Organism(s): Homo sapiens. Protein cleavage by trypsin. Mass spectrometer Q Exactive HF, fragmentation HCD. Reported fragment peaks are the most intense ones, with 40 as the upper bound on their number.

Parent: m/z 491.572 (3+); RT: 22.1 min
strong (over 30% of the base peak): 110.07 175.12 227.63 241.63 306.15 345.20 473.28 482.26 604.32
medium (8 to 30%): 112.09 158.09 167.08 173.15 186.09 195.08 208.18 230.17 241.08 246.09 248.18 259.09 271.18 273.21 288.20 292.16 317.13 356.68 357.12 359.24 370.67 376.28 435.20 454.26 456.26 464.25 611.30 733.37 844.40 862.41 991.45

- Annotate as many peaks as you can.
  110.07 → immonium H
112.09 → immonium R-NH3
158.09 → y1-NH3
175.12 → y1
186.09 → int. NA
230.17 → whole tag
241.08 → int. EE-H2O
241.63 → b2++
246.09 → int. MN
259.09 → int. EE
271.18 → y2-NH3
288.20 → y2
306.15 → b3++
317.13 → int. MNA
345.20 → b1
359.24 → y3
370.67 → b4++
435.20 → b5++
454.26 → a2
456.26 → y4-NH3
464.25 → b2-H2O
473.28 → y4
482.26 → b2
604.32 → y5
611.30 → b3
733.37 → y6
844.40 → y7-H2O
862.41 → y7
991.45 → y8

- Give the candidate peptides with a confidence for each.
  (tmt)-N(deam)HEEEMNALR
Est. probability: 99%

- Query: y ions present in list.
  y1, y2, y3, y4, y5, y6, y7 and y8.

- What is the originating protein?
  Keratin, type I cytoskeletal 14 (KRT14, P02533), residues 252 to 261; the same sequence is also encoded elsewhere (other genes: 1).

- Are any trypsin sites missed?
  The peptide contains none.